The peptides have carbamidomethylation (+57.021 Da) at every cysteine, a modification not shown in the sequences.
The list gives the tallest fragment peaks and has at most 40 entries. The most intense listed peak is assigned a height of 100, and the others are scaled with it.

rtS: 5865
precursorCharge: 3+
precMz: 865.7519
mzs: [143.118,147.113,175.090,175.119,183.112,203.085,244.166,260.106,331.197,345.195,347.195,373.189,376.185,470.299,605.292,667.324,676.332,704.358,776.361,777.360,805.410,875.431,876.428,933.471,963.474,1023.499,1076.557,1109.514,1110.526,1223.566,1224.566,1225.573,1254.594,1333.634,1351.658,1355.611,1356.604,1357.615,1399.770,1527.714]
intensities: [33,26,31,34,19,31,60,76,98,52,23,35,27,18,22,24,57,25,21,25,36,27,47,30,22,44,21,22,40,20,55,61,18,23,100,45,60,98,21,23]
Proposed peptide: GVYTSDVFDLFPGTYQTVEMTPK
How sure: probable, 90%
Competing matches: none found
PTMs: none; Calculated monoisotopic mass: 2594.2251 Da; Matched intensity: 29%; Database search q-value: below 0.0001; From protein: ferroxidase (CP, A0AAA9T0U0); Position in protein: 999-1021; Species: Bos taurus
Ion assignments:
147.113  y1+
244.166  y2+
605.292  y5+
704.358  y6+
805.410  y7+
933.471  y8+
1254.594  y11+
1351.658  y12+
676.332  y12++
1333.634  y12-H2O+
667.324  y12-H2O++
376.185  internal-FDL

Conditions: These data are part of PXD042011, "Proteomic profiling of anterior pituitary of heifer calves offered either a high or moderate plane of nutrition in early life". The origin of the sample is Bos taurus. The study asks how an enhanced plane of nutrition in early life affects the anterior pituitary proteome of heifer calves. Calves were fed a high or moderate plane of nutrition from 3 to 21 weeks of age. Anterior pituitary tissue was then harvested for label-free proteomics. The sample: material: anterior pituitary; time: 21 weeks of age. Digested with trypsin. The mass spectrometer used was Q Exactive HF, with HCD as the fragmentation method.